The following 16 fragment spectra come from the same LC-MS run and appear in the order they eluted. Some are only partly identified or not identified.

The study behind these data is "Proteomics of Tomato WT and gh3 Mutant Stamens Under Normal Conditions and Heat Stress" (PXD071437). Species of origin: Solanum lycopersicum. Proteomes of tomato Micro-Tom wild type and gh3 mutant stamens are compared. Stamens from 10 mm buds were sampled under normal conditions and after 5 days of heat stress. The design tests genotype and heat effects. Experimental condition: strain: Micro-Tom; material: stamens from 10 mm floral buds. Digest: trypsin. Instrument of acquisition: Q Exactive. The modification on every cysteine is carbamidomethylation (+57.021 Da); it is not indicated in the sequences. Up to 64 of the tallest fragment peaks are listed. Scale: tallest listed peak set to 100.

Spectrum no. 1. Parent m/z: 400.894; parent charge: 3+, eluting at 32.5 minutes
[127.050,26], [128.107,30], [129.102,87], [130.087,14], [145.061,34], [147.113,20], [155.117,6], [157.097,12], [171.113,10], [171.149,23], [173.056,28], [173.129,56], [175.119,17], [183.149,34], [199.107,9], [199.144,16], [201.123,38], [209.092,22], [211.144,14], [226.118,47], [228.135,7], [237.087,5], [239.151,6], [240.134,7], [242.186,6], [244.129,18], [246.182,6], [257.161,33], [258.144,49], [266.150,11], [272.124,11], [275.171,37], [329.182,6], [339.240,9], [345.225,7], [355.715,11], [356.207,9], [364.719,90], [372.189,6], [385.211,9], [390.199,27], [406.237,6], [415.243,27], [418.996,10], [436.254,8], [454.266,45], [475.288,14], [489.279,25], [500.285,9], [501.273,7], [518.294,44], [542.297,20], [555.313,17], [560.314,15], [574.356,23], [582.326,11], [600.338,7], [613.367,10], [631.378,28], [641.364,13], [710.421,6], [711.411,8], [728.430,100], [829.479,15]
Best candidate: DGVVTPIKDQK via the M+1 peak [0.99]
Peak annotations: 147.11 [y1], 275.17 [y2], 390.20 [y3], 518.29 [y4], 631.38 [y5], 728.43 [y6], 364.72 [y6^2+], 829.48 [y7], 415.24 [y7^2+], 173.06 [b2], 272.12 [b3], 129.10 [y1-H2O], 130.09 [y1-NH3], 257.16 [y2-H2O], 258.14 [y2-NH3], 372.19 [y3-H2O], 500.29 [y4-H2O], 501.27 [y4-NH3], 613.37 [y5-H2O], 710.42 [y6-H2O], 711.41 [y6-NH3], 355.72 [y6-H2O^2+], 356.21 [y6-NH3^2+], 406.24 [y7-H2O^2+], 145.06 [a2], 244.13 [a3], 600.34 [parent^2+], 157.10 [GV internal], 171.11 [TP-CO internal], 171.15 [VV-CO internal], 173.13 [VT-CO internal], 183.15 [PI-CO internal], 199.11 [TP internal], 199.14 [VV internal], 201.12 [VT internal], 211.14 [PI internal], 242.19 [IK internal], 339.24 [PIK internal], 454.27 [PIKD internal], 582.33 [PIKDQ internal]

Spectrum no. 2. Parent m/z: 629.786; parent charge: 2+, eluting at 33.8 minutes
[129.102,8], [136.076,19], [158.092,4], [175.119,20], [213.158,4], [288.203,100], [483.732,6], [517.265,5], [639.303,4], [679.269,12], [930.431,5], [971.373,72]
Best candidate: no reliable match

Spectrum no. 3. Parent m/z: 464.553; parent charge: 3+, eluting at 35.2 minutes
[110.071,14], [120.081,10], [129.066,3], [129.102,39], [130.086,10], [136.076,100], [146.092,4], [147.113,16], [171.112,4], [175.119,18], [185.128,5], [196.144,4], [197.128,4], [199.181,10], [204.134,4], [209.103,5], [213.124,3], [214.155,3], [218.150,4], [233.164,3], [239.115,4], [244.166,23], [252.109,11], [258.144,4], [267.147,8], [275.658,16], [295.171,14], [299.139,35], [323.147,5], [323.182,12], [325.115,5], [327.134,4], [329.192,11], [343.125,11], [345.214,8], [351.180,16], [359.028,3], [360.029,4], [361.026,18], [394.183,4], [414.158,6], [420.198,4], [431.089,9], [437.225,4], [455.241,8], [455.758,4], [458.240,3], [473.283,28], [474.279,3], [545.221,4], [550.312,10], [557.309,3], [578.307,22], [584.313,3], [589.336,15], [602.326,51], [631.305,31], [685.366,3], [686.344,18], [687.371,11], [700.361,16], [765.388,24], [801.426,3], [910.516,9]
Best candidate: ENSGDSVNPFTPK [0.75]; or KDGDESGNPFTPK [0.05]
More than one sequence is compatible with the scan.
Peak annotations (best match): 147.11 [y1], 244.17 [y2], 345.21 [y3], 589.34 [y5], 295.17 [y5^2+], 129.10 [y1-H2O], 130.09 [y1-NH3], 685.37 [y6-H2O], 686.34 [y6-NH3], 120.08 [imm F]

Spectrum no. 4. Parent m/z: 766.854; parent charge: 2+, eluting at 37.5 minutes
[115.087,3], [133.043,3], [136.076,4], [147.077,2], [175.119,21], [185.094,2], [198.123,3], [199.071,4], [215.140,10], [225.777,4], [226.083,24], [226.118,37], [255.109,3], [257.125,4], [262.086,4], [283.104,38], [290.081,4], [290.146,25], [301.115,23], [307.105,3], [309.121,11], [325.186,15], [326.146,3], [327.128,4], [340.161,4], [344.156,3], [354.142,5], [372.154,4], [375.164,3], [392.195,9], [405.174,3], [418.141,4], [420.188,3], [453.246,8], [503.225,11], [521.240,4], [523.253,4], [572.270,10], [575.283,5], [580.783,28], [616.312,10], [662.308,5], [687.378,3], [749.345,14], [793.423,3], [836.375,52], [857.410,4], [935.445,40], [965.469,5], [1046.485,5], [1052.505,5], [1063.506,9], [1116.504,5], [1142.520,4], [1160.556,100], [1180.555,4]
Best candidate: ENGAPQVSSSGLDDR via the M+1 peak [0.99]
Peak annotations: 175.12 [y1], 290.15 [y2], 405.17 [y3], 575.28 [y5], 662.31 [y6], 749.35 [y7], 836.38 [y8], 935.45 [y9], 1063.51 [y10], 1160.56 [y11], 580.78 [y11^2+], 301.12 [b3], 372.15 [b4], 1046.49 [y10-NH3], 523.25 [y10-H2O^2+], 572.27 [y11-NH3^2+], 226.08 [b2-H2O], 283.10 [b3-H2O], 354.14 [b4-H2O], 344.16 [a4], 198.12 [PQ-CO internal], 226.12 [PQ internal], 325.19 [PQV internal], 340.16 [NGAP internal]

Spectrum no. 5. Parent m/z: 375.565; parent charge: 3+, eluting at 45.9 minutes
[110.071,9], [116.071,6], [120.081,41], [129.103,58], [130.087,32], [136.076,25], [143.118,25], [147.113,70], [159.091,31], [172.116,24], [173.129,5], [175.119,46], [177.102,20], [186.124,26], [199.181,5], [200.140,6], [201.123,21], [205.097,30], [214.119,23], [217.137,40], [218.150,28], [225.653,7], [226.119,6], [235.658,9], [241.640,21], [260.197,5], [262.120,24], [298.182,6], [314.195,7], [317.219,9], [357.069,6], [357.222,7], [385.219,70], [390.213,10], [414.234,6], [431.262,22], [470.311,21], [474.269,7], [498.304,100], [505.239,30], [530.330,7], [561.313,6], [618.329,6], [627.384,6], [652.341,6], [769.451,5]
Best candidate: LRDLPVNVAK [0.99]
Peak annotations: 147.11 [y1], 218.15 [y2], 317.22 [y3], 431.26 [y4], 530.33 [y5], 627.38 [y6], 314.20 [y6^2+], 385.22 [b3], 498.30 [b4], 298.18 [b5^2+], 129.10 [y1-H2O], 130.09 [y1-NH3], 200.14 [y2-H2O], 201.12 [y2-NH3], 414.23 [y4-NH3], 357.22 [a3], 470.31 [a4]

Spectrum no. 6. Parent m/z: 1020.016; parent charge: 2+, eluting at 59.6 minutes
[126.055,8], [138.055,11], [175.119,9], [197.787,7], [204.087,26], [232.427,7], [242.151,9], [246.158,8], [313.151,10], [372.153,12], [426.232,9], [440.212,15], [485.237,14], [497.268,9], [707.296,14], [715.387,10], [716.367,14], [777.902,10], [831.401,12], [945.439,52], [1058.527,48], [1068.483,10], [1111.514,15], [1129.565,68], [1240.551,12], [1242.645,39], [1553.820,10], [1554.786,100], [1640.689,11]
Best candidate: IGANEPSQLAINDNAN[Deamidated]GLAR [0.75]; or IGANEPSQLAINDN[Deamidated]ANGLAR [0.20]
These differ only in where the modification sits.
Peak annotations (best match): 175.12 [y1], 246.16 [y2], 716.37 [y7], 831.40 [y8], 945.44 [y9], 1058.53 [y10], 1129.57 [y11], 1242.65 [y12], 1554.79 [y15], 777.90 [y15^2+], 242.15 [b3], 485.24 [b5], 313.15 [PSQ internal], 372.15 [GANE internal]

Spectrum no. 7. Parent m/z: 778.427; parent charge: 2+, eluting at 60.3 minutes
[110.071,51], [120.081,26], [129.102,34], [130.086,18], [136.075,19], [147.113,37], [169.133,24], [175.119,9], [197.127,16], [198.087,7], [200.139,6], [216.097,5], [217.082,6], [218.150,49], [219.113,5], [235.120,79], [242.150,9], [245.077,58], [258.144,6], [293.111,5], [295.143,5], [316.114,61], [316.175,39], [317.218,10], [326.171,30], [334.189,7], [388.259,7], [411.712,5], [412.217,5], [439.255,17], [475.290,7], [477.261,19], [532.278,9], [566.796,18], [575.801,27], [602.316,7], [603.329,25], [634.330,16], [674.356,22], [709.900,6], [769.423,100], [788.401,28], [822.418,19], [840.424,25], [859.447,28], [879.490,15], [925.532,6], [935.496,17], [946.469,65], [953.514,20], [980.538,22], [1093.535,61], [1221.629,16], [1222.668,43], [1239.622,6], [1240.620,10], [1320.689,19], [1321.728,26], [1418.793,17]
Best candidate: HPVEITYLQSAVAK [0.99]
Peak annotations: 147.11 [y1], 218.15 [y2], 317.22 [y3], 388.26 [y4], 475.29 [y5], 879.49 [y8], 980.54 [y9], 1222.67 [y11], 1321.73 [y12], 1418.79 [y13], 709.90 [y13^2+], 235.12 [b2], 334.19 [b3], 840.42 [b7], 953.51 [b8], 477.26 [b8^2+], 1239.62 [b11], 129.10 [y1-H2O], 130.09 [y1-NH3], 200.14 [y2-H2O], 603.33 [y11-NH3^2+], 316.18 [b3-H2O], 822.42 [b7-H2O], 411.71 [b7-H2O^2+], 935.50 [b8-H2O], 532.28 [b9-H2O^2+], 575.80 [b10-H2O^2+], 1221.63 [b11-H2O], 1320.69 [b12-H2O], 769.42 [parent-H2O^2+], 169.13 [PV-CO internal], 197.13 [PV internal], 198.09 [QS-H2O internal], 216.10 [QS internal], 242.15 [LQ internal], 258.14 [SAV internal], 326.17 [PVE internal], 439.26 [PVEI internal], 110.07 [imm H], 136.08 [imm Y], 1240.62 [b11 iso1]

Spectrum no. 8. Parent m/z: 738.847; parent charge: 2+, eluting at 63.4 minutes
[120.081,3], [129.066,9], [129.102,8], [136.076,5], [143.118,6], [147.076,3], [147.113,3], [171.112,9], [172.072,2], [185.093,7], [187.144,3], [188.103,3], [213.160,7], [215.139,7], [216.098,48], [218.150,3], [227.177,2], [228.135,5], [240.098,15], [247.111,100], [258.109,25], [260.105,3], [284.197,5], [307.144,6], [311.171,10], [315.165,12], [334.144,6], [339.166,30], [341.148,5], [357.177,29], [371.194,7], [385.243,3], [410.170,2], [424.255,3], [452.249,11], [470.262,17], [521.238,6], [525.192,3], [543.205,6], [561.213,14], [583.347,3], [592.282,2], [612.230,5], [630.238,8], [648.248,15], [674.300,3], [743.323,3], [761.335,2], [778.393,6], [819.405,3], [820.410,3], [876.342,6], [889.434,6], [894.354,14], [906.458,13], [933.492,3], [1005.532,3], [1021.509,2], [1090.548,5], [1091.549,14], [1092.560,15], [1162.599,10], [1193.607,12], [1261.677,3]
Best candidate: EQVILPSSSSDSPM [0.90]
Peak annotations: 247.11 [y2], 334.14 [y3], 894.35 [y9], 258.11 [b2], 357.18 [b3], 470.26 [b4], 583.35 [b5], 876.34 [y9-H2O], 240.10 [b2-H2O], 339.17 [b3-H2O], 452.25 [b4-H2O], 185.09 [PS internal], 213.16 [VI internal], 227.18 [IL internal], 228.14 [QV internal], 561.21 [PSSSSD internal]

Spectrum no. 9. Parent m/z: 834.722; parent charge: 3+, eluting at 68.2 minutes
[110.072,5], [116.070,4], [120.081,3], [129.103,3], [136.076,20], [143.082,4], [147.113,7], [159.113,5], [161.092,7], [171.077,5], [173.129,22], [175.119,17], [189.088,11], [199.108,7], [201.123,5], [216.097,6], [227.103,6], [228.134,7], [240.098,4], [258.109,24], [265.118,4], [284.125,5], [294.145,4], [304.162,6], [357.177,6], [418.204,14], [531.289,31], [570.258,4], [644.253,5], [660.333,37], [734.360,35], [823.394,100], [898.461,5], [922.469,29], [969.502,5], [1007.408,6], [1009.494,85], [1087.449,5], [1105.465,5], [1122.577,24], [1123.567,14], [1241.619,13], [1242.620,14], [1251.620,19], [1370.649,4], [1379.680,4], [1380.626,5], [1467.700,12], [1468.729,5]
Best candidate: STSTDSTNTEVQELSVYEINER [0.99]
Peak annotations: 175.12 [y1], 304.16 [y2], 418.20 [y3], 531.29 [y4], 660.33 [y5], 823.39 [y6], 922.47 [y7], 1009.49 [y8], 1122.58 [y9], 1251.62 [y10], 1379.68 [y11], 189.09 [b2], 171.08 [b2-H2O], 258.11 [b3-H2O], 1105.47 [b11-H2O], 161.09 [a2], 173.13 [LS-CO internal], 201.12 [LS internal], 216.10 [TN internal], 228.13 [VQ internal], 357.18 [EVQ internal], 136.08 [imm Y]

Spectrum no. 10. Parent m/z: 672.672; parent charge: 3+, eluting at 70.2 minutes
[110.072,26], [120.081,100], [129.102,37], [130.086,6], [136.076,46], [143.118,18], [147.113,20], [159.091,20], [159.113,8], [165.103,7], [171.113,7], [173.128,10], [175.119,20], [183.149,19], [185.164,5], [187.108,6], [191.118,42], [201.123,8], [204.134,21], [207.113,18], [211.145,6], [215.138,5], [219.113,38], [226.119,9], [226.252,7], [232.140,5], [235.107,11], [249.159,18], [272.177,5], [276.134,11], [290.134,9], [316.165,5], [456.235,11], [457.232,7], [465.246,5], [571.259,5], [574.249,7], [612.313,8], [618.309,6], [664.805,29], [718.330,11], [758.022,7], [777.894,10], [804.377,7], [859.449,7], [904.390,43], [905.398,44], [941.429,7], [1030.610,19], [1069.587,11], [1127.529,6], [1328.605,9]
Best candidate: VSFQLISNSVHDAN[Deamidated]GLEGK [0.90]
Peak annotations: 147.11 [y1], 204.13 [y2], 618.31 [y6], 804.38 [y8], 941.43 [y9], 1127.53 [y11], 1328.61 [y13], 664.81 [y13^2+], 777.89 [y15^2+], 187.11 [b2], 129.10 [y1-H2O], 130.09 [y1-NH3], 316.17 [b3-H2O], 159.11 [a2], 110.07 [imm H], 120.08 [imm F]

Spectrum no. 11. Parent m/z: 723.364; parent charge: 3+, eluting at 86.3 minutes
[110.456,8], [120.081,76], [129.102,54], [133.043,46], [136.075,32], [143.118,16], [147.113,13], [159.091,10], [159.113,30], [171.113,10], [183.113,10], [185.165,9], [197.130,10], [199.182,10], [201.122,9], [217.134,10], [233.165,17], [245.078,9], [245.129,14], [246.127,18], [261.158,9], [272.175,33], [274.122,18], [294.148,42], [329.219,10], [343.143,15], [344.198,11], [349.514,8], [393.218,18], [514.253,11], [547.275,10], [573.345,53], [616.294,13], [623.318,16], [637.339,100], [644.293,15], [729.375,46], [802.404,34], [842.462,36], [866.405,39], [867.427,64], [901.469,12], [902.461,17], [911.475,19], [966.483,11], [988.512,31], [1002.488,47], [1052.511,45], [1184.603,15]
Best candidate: SKGVDEILCISVNDPFVM[Oxidation]K via the M+1 peak [0.99]
Peak annotations: 147.11 [y1], 294.15 [y2], 393.22 [y3], 637.34 [y5], 866.41 [y7], 1052.51 [y9], 616.29 [b6], 729.38 [b7], 842.46 [b8], 1002.49 [b9], 129.10 [y1-H2O], 329.22 [y3-CH4SO], 802.40 [y7-CH4SO], 988.51 [y9-CH4SO], 1184.60 [b11-H2O], 183.11 [IS-H2O internal], 201.12 [IS internal], 217.13 [PF-CO internal], 245.08 [DE internal], 245.13 [PF internal], 246.13 [LC-CO internal], 274.12 [LC internal], 344.20 [PFV internal], 120.08 [imm F], 133.04 [imm C(cam)]

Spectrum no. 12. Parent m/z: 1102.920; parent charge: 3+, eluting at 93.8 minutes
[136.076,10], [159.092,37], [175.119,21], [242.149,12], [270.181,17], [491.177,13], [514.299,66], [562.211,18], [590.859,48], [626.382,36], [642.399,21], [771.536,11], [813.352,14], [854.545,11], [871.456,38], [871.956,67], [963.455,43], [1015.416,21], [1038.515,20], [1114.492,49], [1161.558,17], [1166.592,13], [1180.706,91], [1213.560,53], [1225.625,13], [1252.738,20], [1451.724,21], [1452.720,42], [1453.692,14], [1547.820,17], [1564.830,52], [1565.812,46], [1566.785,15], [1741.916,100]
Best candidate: EGVSTAVSHGLWLNIPDYDAPTQLVKPLER via the M+1 peak [0.85]
Peak annotations: 175.12 [y1], 514.30 [y4], 642.40 [y5], 854.55 [y7], 1180.71 [y10], 590.86 [y10^2+], 626.38 [y11^2+], 1741.92 [y15], 871.46 [y15^2+], 1038.52 [b11], 1451.72 [b14], 1564.83 [b15], 242.15 [QL internal], 491.18 [PDYD internal], 562.21 [PDYDA internal], 136.08 [imm Y], 159.09 [imm W], 871.96 [y15^2+ iso1], 1452.72 [b14 iso1]

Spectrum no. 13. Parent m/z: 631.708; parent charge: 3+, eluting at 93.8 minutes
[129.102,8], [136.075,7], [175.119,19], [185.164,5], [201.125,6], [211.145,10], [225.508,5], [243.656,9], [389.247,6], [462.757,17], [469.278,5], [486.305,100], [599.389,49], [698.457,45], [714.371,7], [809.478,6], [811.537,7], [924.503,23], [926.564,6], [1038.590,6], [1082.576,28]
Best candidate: ASPLLKDELDIVIPTIR [0.85]
Peak annotations: 175.12 [y1], 389.25 [y3], 486.31 [y4], 243.66 [y4^2+], 599.39 [y5], 698.46 [y6], 811.54 [y7], 926.56 [y8], 1082.58 [b10], 469.28 [y4-NH3], 211.15 [PL internal]

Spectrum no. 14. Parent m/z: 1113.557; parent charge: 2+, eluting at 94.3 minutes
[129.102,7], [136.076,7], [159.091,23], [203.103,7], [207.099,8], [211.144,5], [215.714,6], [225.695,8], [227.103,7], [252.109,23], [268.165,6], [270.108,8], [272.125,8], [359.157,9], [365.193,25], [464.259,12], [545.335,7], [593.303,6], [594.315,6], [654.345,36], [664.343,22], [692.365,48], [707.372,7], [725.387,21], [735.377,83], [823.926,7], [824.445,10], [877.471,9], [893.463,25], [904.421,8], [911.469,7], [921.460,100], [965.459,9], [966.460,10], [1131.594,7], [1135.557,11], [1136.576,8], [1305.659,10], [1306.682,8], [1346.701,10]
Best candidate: NHLVEAAWPLGSAIDAVSSTTS [0.90]
Peak annotations: 207.10 [y2], 1305.66 [y14], 252.11 [b2], 365.19 [b3], 464.26 [b4], 593.30 [b5], 664.34 [b6], 735.38 [b7], 921.46 [b8], 1131.59 [b10], 1346.70 [b13], 904.42 [b8-NH3], 893.46 [a8], 203.10 [TT internal], 211.14 [PL internal], 268.17 [PLG internal], 272.13 [EAA internal], 159.09 [imm W]

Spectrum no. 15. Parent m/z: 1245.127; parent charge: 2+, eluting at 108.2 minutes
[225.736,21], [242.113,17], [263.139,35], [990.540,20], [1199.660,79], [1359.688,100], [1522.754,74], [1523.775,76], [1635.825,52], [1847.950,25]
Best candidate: ASTFGYNLLYCPITRPVLCPF [0.90]
Peak annotations: 263.14 [y2], 1199.66 [y10], 1359.69 [y11], 1522.75 [y12], 1635.83 [y13], 242.11 [b3-H2O]

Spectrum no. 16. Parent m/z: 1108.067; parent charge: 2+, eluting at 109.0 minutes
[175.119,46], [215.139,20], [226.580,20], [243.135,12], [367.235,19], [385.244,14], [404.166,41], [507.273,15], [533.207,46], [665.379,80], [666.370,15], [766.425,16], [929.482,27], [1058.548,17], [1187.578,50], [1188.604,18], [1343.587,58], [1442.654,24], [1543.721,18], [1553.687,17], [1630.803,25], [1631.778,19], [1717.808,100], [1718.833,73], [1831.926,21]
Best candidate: GLLTLSSENLEEYTPVFFR [0.99]
Peak annotations: 175.12 [y1], 665.38 [y5], 766.43 [y6], 929.48 [y7], 1058.55 [y8], 1187.58 [y9], 1543.72 [y12], 1630.80 [y13], 1717.81 [y14], 385.24 [b4], 367.24 [b4-H2O], 215.14 [LT internal], 243.14 [LE internal]